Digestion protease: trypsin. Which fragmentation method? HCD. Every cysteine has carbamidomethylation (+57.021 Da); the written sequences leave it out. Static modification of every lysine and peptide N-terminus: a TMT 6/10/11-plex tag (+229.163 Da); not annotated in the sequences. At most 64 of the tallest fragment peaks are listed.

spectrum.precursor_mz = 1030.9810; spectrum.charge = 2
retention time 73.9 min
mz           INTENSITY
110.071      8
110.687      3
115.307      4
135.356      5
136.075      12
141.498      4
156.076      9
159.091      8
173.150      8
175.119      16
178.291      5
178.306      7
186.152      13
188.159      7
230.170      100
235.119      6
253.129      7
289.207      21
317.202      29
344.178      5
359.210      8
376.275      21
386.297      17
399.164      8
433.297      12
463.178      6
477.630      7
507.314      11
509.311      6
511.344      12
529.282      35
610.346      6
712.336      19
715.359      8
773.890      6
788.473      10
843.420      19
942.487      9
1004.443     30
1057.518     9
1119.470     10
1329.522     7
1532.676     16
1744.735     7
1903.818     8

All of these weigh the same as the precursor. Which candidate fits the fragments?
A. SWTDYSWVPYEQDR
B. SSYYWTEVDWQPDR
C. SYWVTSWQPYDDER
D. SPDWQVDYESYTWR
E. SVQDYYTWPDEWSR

Option: D; peptide: SPDWQVDYESYTWR. Ion matches (b and y): 3 for A, 3 for B, 3 for C, 11 for D and 3 for E.

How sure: 0.99
Annotated peaks: 136.075 is immonium Y | 159.091 is immonium W | 175.119 is y1+ | 230.170 is cleaved tag | 289.207 is a1+ | 317.202 is b1+ | 399.164 is PDW internal | 529.282 is b3+ | 712.336 is y5+ | 715.359 is b4+ | 843.420 is b5+ | 942.487 is b6+ | 1004.443 is y7+ | 1057.518 is b7+ | 1119.470 is y8+ | 1532.676 is y11+